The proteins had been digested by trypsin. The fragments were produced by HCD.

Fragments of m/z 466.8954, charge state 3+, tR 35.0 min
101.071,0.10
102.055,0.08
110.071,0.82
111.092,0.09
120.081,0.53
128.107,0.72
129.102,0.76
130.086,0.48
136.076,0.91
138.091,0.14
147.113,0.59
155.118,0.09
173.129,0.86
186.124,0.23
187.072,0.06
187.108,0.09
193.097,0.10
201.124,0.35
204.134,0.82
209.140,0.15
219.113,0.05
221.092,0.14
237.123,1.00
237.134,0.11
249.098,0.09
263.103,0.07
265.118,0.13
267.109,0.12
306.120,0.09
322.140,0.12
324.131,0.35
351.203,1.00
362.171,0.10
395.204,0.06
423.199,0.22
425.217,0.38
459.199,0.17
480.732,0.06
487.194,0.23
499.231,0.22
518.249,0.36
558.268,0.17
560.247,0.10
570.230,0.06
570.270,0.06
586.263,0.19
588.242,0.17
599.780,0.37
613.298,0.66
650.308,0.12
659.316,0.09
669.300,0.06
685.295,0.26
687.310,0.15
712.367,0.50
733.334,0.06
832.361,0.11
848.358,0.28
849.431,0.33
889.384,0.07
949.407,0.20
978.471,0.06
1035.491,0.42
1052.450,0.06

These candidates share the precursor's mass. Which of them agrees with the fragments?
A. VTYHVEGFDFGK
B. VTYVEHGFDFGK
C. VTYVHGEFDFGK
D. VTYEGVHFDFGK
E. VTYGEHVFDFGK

Candidate E. b and y ions with a match: 9 for A, 9 for B, 9 for C, 11 for D and 14 for E.

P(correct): 99%
Peak assignments: 351.203 y3, 237.123 int. TY-CO, 136.076 Imm-Y, 173.129 a2, 204.134 y2, 110.071 Imm-H, 129.102 y1-H2O, 613.298 y5, 147.113 y1, 120.081 Imm-F, 712.367 y6, 130.086 y1-NH3, 1035.491 y9, 425.217 y7(2+), 599.780 y10(2+), 518.249 y9(2+), 324.131 int. GEH, 201.124 b2, 849.431 y7, 487.194 int. YGEH, 186.124 y2-H2O, 423.199 int. GEHV, 499.231 int. HVFD, 209.140 int. HV-CO, 687.310 b6, 221.092 int. YG, 265.118 int. TY, 322.140 int. TYG, 650.308 y11(2+), 267.109 int. EH, 237.134 int. HV, 193.097 int. YG-CO, 362.171 int. VFD, 306.120 int. GEH-H2O, 249.098 int. EH-H2O, 187.108 y2-NH3, 659.316 a6, 102.055 Imm-E, 263.103 int. FD, 480.732 y8-H2O(2+), 978.471 y8, 187.072 int. GE, 669.300 b6-H2O